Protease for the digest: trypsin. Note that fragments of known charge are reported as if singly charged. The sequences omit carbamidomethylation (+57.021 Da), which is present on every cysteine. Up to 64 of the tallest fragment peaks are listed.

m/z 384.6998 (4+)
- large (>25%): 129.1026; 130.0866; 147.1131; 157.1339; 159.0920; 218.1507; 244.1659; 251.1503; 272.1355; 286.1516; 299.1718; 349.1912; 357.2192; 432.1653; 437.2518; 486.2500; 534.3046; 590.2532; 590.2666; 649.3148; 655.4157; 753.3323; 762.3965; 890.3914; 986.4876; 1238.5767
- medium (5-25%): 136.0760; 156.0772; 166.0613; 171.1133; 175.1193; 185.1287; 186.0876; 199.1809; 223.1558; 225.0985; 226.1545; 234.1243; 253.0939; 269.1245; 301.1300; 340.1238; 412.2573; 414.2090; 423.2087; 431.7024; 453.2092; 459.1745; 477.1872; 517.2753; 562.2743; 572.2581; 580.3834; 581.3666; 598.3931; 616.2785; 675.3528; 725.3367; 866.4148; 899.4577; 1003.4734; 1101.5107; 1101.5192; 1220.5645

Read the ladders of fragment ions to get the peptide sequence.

The precursor, m/z 384.6998 with charge state 4+, has neutral mass 1534.770 Da.

y-ion ladder, read starting at the C-terminus, from H2O plus a proton (19.018):
y1 147.1131: +128.0953 = K
y2 218.1507: +71.0376 = A
y3 349.1912: +131.0405 = M
y4 486.2500: +137.0588 = H
y5 649.3148: +163.0648 = Y
y6 762.3965: +113.0817 = L/I
y7 899.4577: +137.0612 = H
y8 986.4876: +87.0299 = S
y9 1101.5107: +115.0231 = tentatively D
y10 1238.5767: +137.0660 = H
From the last y ion up to MH+: 297.20 = a stretch that the mass alone does not identify

So far the sequence reads [gap 297.20]H[gap 115.0231]SHLYHMAK, with masses in place of the unread parts. L = Leu or Ile.

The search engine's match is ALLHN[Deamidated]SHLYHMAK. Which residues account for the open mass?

ALL accounts for the 297.20 gap (calc. 297.205).
N[Deamidated] accounts for the 115.0231 gap (calc. 115.027).
Calculated mass 1534.771 Da; observed 1534.770 Da.

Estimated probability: 95%
Labelled peaks:
ion	m/z
y1	147.1131
y2	218.1507
y3	349.1912
y4	486.2500
y5	649.3148
y6	762.3965
y7	899.4577
y8	986.4876
y9	1101.5107
y10	1238.5767
b2	185.1287
y1-H2O	129.1026
y1-NH3	130.0866
y10-H2O	1220.5645
a2	157.1339
int(HN[Deamidated]S)	340.1238
int(LHN[Deamidated]S)	453.2092
int(HN[Deamidated]SH)	477.1872
imm. Y	136.0760